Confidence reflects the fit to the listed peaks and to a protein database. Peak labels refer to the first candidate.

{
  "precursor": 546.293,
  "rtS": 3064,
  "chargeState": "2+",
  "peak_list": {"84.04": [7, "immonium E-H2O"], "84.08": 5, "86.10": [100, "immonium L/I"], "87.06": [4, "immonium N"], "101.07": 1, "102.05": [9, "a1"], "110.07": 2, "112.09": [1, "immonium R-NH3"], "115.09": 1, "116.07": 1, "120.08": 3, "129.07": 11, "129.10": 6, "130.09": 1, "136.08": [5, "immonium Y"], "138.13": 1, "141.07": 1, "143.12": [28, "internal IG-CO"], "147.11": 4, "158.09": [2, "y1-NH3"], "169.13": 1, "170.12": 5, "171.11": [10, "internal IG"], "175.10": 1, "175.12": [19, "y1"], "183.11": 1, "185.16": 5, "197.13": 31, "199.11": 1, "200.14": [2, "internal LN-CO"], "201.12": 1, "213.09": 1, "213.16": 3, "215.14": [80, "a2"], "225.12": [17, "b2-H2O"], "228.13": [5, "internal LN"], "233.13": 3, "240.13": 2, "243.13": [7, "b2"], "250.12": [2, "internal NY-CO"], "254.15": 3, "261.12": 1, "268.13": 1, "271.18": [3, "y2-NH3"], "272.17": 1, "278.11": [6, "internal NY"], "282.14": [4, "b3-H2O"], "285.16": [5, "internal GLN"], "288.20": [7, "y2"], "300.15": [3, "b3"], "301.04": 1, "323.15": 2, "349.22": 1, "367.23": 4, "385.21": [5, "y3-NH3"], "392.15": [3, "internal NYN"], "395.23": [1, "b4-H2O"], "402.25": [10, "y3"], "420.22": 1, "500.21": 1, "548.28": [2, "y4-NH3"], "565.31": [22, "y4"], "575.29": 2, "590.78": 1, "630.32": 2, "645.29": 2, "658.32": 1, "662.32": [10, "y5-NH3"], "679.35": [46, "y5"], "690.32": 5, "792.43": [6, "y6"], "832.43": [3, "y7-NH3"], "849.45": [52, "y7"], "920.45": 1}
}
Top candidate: EIGLNYNIR [high]
Modifications: none
Formula: C48H78N14O15
Explained intensity: 80%
Backbone bonds with an ion: 7 of 8
Protein match: Uncharacterized protein (NITMOv2_2263, A0A0K2GCT6)
Organism: Nitrospira moscoviensis

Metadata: Sample species: Nitrospira moscoviensis. Sample conditions: run type: fraction series; strain: M-1; genome: NZ_CP011801.1; material: cells; medium: NOB mineral salts medium with nitrite; setting: membrane bioreactor, steady state; extract: soluble protein fraction, high pH reversed-phase fractionated; fraction: high pH fraction 3. The peptides come from proteins digested with trypsin. For these measurements the instrument was Q Exactive.